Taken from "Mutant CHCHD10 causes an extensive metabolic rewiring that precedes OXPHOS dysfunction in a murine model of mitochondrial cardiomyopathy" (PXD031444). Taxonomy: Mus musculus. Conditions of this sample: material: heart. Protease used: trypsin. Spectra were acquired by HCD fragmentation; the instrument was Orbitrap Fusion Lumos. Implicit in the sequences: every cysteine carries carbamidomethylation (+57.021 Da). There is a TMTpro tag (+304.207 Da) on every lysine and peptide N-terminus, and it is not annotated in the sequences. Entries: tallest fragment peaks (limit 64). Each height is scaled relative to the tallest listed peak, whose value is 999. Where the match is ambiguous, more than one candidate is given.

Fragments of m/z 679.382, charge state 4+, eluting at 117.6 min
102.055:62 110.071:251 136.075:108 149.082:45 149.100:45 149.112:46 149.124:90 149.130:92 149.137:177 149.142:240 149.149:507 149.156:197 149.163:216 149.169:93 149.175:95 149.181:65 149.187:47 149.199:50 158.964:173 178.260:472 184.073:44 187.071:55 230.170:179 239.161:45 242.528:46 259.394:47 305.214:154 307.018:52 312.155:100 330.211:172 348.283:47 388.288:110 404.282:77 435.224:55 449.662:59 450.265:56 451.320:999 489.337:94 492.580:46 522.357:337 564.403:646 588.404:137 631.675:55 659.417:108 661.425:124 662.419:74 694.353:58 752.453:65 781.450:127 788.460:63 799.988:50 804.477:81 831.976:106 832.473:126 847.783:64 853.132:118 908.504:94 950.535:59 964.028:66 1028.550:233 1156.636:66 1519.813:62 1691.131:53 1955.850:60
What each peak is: y1 (451.320); y2 (522.357); y3 (659.417); y3++ (330.211); y4 (788.460); b1 (404.282); b5 (908.504); b11++ (781.450); b12++ (831.976); b14++ (964.028); b15++ (1028.550); AVTY internal (435.224); immonium E (102.055); immonium H (110.071); immonium Y (136.075); intact tag (305.214); b12++ iso1 (832.473)
Best match: VFLEN[Deamidated]VIRDAVTYTEHAK
Estimated confidence: 0.85
Alternative assignments: something unlisted 0.15
Modified residues: deamidation on N5 | Elemental formula: C111[13C]14H198N26[15N]4O36 | Theoretical neutral mass: 2713.4936 Da | Precursor neutral mass: 2713.499 Da